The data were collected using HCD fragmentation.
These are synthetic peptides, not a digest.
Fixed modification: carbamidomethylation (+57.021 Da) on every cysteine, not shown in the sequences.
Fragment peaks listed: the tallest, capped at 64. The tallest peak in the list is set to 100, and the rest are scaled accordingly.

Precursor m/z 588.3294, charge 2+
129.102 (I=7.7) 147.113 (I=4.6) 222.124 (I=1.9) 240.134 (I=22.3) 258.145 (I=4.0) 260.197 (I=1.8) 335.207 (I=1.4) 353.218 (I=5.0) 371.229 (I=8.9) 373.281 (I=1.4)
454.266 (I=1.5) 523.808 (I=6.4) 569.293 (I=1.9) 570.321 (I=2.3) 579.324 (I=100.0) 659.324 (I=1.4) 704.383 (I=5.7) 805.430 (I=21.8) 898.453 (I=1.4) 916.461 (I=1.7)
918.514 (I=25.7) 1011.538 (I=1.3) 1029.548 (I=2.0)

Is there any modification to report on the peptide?
No modifications to list.

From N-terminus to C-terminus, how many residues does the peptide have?
A total of 10 residues.

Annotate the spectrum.
147.113,y1 +K
260.197,y2 +I
373.281,y3 +L
704.383,y6 +DSE
805.430,y7 +T
918.514,y8 +I
523.808,y9^2 +K
258.145,b2 +EK
371.229,b3 +I
916.461,b8
1029.548,b9 +I
129.102,y1-H2O
240.134,b2-H2O
353.218,b3-H2O
454.266,b4-H2O
569.293,b5-H2O
898.453,b8-H2O
1011.538,b9-H2O
579.324,precursor-H2O^2

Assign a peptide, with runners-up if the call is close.
EKITDSELIK
Est. probability: 0.99
Alternatives: -

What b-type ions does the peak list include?
b2, b3, b8 and b9.

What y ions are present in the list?
y1, y2, y3, y6, y7, y8 and y9.